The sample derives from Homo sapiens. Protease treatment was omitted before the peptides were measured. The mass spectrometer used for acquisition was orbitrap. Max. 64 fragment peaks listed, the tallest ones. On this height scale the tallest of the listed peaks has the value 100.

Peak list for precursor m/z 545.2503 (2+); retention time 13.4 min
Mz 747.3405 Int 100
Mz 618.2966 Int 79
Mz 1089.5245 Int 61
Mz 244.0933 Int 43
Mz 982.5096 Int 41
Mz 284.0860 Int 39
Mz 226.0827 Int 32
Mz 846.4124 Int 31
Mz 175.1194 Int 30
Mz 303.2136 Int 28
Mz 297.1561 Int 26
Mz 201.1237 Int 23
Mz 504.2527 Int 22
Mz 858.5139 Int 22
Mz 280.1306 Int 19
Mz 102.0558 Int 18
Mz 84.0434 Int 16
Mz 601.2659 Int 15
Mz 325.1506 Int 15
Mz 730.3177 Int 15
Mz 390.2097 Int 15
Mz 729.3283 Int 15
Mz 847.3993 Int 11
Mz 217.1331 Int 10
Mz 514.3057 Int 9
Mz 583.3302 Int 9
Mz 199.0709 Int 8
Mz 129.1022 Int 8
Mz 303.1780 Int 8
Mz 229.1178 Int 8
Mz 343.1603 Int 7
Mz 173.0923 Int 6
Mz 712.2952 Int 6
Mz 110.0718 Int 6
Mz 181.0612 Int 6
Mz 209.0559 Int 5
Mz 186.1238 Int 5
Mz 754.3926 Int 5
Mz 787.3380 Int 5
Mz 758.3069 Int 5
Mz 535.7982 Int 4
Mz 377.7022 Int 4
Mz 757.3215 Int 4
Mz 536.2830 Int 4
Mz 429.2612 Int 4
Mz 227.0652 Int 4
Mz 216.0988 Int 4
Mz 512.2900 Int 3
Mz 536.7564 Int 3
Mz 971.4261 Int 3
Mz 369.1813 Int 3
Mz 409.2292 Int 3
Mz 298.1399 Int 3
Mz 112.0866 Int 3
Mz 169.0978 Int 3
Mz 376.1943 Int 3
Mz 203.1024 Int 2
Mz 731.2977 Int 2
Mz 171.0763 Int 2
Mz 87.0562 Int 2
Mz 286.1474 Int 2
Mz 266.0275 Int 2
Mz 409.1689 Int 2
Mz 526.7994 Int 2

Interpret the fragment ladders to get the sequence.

The precursor is at m/z 545.2503, its charge is 2+, and its neutral mass is 1088.486 Da.

y ions read from the C-terminal end; the starting point is water plus a proton (19.018):
y1 175.1194: +156.1016 = R
y2 303.1780: +128.0586 = Q
y3 390.2097: +87.0317 = S
y4 504.2527: +114.0430 = N
y5 618.2966: +114.0439 = N
y6 747.3405: +129.0439 = E
y7 846.4124: +99.0719 = V
What remains between the final y ion and the whole peptide (MH+)? 243.08 = possibly D + Q, or E + N, or G + W

b series (read from the N-terminus; start 1.007, a proton):
b2 244.0933: +243.0860 = possibly D + Q, or E + N, or G + W
b3 343.1603: +99.0670 = V

The steps fix <gap 243.0860>VENNSQR, where a mass stands for residues that they leave open.

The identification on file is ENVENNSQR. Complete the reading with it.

Gap 243.0860 -> EN (243.086)
Calculated mass 1088.485 Da; observed 1088.486 Da.

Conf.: confident
Peak labels: 84.0434: Imm-E-H2O, 87.0562: Imm-N, 102.0558: a1, 112.0866: Imm-R-NH3, 175.1194: y1, 201.1237: int(VE-CO), 216.0988: a2, 226.0827: b2-H2O, 227.0652: b2-NH3, 229.1178: int(VE), 244.0933: b2, 303.1780: y2, 325.1506: b3-H2O, 343.1603: b3, 390.2097: y3, 504.2527: y4, 601.2659: y5-NH3, 618.2966: y5, 729.3283: y6-H2O, 730.3177: y6-NH3, 747.3405: y6, 846.4124: y7